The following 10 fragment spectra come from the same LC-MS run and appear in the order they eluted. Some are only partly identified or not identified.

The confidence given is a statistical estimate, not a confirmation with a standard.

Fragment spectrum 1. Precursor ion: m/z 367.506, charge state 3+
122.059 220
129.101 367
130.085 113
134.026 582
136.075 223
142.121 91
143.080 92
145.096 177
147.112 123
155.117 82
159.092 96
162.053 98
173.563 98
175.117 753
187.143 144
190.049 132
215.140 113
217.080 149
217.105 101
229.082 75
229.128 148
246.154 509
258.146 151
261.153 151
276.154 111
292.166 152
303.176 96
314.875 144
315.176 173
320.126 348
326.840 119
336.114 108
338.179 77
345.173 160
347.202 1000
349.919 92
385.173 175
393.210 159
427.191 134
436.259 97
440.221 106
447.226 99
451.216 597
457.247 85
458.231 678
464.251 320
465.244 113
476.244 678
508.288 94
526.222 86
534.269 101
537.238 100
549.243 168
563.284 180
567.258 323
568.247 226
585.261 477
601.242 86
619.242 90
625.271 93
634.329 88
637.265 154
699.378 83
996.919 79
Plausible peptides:
#1 KYTAC[+58.0055]ETAR, probable, 90%
From protein: Prothrombin (F2, P00734)
Assignments:
- 175.117: y1
- 246.154: y2
- 347.202: y3
- 476.244: y4
- 637.265: y5
- 292.166: b2
- 393.210: b3
- 464.251: b4
- 625.271: b5
- 229.128: y2-NH3
- 458.231: y4-H2O
- 619.242: y5-H2O
- 447.226: b4-NH3
- 136.075: immonium Y

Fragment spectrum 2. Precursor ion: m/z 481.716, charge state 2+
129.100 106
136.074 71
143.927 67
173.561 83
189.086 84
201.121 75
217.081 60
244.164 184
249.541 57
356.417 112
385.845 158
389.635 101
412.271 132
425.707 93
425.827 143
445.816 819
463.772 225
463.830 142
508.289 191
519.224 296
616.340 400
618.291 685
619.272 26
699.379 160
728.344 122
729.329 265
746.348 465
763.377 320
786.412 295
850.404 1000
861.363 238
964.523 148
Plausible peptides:
#1 TDQVNC[+58.0055]PK, probable, 90%
From protein: Apolipoprotein D (APOD, P05090)
Assignments:
- 244.164: y2
- 519.224: y4
- 618.291: y5
- 746.348: y6
- 861.363: y7
- 217.081: b2
- 129.100: y1-H2O
- 729.329: y6-NH3
- 189.086: a2

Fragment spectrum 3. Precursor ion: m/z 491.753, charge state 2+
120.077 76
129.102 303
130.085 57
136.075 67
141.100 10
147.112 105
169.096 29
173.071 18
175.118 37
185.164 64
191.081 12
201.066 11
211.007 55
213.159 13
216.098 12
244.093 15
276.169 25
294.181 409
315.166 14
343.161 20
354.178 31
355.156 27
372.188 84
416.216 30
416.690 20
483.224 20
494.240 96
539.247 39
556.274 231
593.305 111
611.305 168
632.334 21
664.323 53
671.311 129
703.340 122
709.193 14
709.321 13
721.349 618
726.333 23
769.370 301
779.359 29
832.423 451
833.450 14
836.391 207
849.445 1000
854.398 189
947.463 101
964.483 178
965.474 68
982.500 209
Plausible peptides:
#1 KGADVW(+31.99)FK, probable, 90%
Calculated monoisotopic mass: 981.4920 Da
From protein: Protein S100-A8 (S100A8, P05109)
Assignments:
- 147.112: y1
- 294.181: y2
- 726.333: y5
- 854.398: y7
- 372.188: b4
- 836.391: b7
- 129.102: y1-H2O
- 130.085: y1-NH3
- 276.169: y2-H2O
- 494.240: y3-H2O
- 593.305: y4-H2O
- 709.321: y5-NH3
- 779.359: y6-H2O
- 169.096: b2-NH3
- 354.178: b4-H2O
- 355.156: b4-NH3
- 671.311: b6-H2O
- 982.500: p
- 244.093: internal GAD
- 343.161: internal GADV

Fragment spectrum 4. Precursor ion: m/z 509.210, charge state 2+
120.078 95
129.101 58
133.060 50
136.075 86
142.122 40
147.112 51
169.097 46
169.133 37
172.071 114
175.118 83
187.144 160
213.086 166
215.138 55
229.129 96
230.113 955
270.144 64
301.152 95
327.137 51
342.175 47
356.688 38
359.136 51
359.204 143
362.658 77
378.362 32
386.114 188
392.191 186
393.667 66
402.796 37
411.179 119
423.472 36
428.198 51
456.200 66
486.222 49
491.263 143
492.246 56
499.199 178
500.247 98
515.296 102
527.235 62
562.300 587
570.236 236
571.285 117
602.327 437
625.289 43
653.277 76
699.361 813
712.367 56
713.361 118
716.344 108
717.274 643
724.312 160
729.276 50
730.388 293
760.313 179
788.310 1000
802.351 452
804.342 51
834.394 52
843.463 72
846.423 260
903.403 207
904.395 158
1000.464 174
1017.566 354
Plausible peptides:
#1 SC[+58.0055]HLAM[+15.9949]APN, likely, 80%
Assignments:
- 133.060: y1
- 230.113: y2
- 301.152: y3
- 386.114: b3
- 499.199: b4
- 570.236: b5
- 717.274: b6
- 359.136: b6++
- 788.310: b7
- 213.086: y2-NH3
- 653.277: b6-CH4SO
- 724.312: b7-CH4SO
- 760.313: a7

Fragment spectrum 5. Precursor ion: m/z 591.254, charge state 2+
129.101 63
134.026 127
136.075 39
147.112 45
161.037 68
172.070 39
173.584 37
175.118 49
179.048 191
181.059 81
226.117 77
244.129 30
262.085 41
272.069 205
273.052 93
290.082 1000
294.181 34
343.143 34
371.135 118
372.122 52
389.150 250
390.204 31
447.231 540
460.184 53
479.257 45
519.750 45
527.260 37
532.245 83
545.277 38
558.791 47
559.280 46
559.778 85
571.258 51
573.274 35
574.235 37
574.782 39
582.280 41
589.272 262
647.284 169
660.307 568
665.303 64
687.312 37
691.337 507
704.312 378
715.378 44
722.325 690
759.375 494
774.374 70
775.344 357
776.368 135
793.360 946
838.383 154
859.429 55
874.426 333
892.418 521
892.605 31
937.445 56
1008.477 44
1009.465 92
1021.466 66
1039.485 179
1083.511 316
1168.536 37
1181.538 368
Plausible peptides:
#1 C[+58.0055]QVAGW[+31.9898]GSQR, possible, 40%
Assignments:
- 175.118: y1
- 390.204: y3
- 447.231: y4
- 665.303: y5
- 722.325: y6
- 793.360: y7
- 892.418: y8
- 290.082: b2
- 389.150: b3
- 460.184: b4
- 647.284: y5-H2O
- 704.312: y6-H2O
- 775.344: y7-H2O
- 874.426: y8-H2O
- 272.069: b2-H2O
- 273.052: b2-NH3
- 371.135: b3-H2O
- 372.122: b3-NH3
- 134.026: a1
- 262.085: a2

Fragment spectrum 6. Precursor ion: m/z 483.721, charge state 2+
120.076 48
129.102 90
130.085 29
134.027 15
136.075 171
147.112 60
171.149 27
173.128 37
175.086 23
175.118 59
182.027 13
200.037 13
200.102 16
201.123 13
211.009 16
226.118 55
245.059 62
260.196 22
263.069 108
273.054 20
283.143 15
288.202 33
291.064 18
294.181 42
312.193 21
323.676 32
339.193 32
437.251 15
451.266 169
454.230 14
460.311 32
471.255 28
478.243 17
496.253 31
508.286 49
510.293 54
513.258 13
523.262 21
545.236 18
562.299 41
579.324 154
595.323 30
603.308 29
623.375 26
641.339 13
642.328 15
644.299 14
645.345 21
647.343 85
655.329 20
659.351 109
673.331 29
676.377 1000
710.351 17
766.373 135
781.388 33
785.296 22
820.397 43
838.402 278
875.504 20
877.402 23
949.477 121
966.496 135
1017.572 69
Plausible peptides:
#1 EC[+58.0055]PQYIR, probable, 90%
Assignments:
- 175.118: y1
- 288.202: y2
- 451.266: y3
- 579.324: y4
- 676.377: y5
- 291.064: b2
- 562.299: y4-NH3
- 659.351: y5-NH3
- 273.054: b2-H2O
- 263.069: a2
- 226.118: internal PQ
- 136.075: immonium Y

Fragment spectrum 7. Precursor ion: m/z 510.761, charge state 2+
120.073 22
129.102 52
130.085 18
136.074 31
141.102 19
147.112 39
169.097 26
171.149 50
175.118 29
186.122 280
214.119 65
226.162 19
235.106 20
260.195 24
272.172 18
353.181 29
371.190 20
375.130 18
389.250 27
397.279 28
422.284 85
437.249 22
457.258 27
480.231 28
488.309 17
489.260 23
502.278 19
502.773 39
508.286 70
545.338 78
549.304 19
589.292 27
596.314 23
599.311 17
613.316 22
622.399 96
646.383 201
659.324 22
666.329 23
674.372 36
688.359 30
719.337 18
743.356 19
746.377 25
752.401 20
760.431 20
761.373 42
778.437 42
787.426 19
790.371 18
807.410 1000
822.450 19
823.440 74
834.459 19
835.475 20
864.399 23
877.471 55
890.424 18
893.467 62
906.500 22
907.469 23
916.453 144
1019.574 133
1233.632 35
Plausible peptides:
#1 NVC[+58.0055]TGVLTR, likely, 70%
Assignments:
- 175.118: y1
- 389.250: y3
- 545.338: y5
- 646.383: y6
- 807.410: y7
- 214.119: b2
- 375.130: b3
- 790.371: y7-NH3
- 186.122: a2

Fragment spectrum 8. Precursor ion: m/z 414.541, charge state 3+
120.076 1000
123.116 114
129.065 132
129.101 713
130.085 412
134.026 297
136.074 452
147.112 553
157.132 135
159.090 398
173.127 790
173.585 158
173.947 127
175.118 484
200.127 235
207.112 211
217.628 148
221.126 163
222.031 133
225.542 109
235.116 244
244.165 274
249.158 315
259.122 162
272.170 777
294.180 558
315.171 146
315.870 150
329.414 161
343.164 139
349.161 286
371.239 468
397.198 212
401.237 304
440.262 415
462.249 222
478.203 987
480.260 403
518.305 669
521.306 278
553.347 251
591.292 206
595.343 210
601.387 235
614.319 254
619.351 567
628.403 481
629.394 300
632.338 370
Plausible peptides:
#1 PHNIC[+58.0055]TFVPR, probable, 90%
From protein: Myeloblastin (PRTN3, P24158)
Assignments:
- 175.118: y1
- 272.170: y2
- 371.239: y3
- 518.305: y4
- 619.351: y5
- 235.116: b2
- 349.161: b3
- 462.249: b4

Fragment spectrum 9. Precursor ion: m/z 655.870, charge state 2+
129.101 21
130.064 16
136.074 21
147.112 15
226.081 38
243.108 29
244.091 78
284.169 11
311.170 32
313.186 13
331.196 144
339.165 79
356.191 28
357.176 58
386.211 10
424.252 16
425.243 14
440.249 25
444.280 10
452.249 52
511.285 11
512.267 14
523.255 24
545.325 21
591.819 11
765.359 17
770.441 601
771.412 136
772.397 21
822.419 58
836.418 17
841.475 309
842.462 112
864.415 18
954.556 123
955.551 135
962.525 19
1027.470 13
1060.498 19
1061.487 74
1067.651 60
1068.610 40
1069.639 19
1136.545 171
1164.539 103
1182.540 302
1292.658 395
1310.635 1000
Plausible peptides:
#1 Q(+0.98)NLLAPQTLPSK, likely, 65%
#2 QN(+0.98)LLAPQTLPSK, unlikely, 30%
From protein: Isoform 2 of Osteopontin (SPP1, P10451-5)
Assignments (first sequence):
- 147.112: y1
- 331.196: y3
- 444.280: y4
- 545.325: y5
- 770.441: y7
- 841.475: y8
- 954.556: y9
- 1067.651: y10
- 244.091: b2
- 357.176: b3
- 129.101: y1-H2O
- 313.186: y3-H2O
- 226.081: b2-H2O
- 339.165: b3-H2O
- 452.249: b4-H2O
- 962.525: b9-H2O
- 440.249: internal PQTL
- 955.551: y9 13C

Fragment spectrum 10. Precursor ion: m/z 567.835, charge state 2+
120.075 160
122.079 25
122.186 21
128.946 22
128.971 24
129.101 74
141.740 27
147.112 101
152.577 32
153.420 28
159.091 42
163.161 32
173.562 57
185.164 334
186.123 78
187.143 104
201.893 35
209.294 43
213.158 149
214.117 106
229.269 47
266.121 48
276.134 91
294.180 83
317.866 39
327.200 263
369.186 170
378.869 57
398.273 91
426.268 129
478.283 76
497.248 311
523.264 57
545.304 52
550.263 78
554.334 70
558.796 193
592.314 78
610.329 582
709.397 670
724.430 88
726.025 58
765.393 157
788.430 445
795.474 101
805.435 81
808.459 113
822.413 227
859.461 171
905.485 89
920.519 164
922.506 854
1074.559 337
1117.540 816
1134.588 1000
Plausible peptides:
#1 LVNVVLGAHNV, confident, 99%
Calculated monoisotopic mass: 1133.6557 Da
From protein: Myeloblastin (PRTN3, P24158)
Assignments:
- 369.186: y3
- 497.248: y5
- 610.329: y6
- 709.397: y7
- 808.459: y8
- 922.506: y9
- 213.158: b2
- 327.200: b3
- 426.268: b4
- 214.117: y2-H2O
- 905.485: y9-NH3
- 185.164: a2
- 398.273: a4
- 266.121: internal GAH

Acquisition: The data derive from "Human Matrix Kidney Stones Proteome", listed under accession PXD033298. Sample: Homo sapiens. Proteomic characterisation of human kidney matrix stones to describe their protein composition. Three stones from patients with nephrolithiasis were each analysed in up to three technical replicate LC-MS/MS runs, without a comparison group. The peptides result from digestion with trypsin. MS used: Orbitrap Fusion.